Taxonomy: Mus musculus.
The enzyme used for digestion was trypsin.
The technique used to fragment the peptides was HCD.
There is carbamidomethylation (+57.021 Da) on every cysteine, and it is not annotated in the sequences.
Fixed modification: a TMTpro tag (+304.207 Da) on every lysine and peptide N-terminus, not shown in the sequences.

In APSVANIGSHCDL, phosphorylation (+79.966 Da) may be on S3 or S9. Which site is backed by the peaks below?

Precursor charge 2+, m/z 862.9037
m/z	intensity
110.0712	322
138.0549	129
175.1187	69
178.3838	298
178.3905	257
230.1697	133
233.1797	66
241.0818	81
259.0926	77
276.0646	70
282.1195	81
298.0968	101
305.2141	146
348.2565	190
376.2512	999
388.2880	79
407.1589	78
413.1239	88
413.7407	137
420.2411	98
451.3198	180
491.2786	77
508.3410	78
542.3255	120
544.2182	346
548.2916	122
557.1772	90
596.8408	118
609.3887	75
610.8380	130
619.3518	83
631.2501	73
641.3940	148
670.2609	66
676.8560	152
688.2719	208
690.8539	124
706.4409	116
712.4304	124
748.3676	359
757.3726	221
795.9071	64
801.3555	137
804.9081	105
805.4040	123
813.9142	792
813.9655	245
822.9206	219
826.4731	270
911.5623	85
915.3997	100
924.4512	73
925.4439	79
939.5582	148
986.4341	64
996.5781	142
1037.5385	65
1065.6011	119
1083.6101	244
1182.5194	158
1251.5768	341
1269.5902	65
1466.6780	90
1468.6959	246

The modification must be on S3, not on S9, to fit y6 at 688.2719, y7 at 801.3555 and y8 at 915.3997. The site is S3, and the peptide is written APS[Phospho]VANIGSHCDL.

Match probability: 99%
Peak assignments: 110.0712 = immonium H, 276.0646 = CD internal, 282.1195 = GSH internal, 298.0968 = HC internal, 305.2141 = intact tag, 348.2565 = a1, 376.2512 = b1, 407.1589 = y3, 413.1239 = HCD internal, 542.3255 = b3-H3PO4, 544.2182 = y4, 610.8380 = b10-H3PO4^2, 631.2501 = y5, 641.3940 = b4-H3PO4, 670.2609 = y6-H2O, 688.2719 = y6, 690.8539 = b11-H3PO4^2, 712.4304 = b5-H3PO4, 748.3676 = b12-H3PO4^2, 801.3555 = y7, 813.9142 = prec-H3PO4^2, 826.4731 = b6-H3PO4, 915.3997 = y8, 924.4512 = b6, 925.4439 = b6+i, 939.5582 = b7-H3PO4, 986.4341 = y9, 996.5781 = b8-H3PO4, 1037.5385 = b7, 1083.6101 = b9-H3PO4, 1251.5768 = y12-H3PO4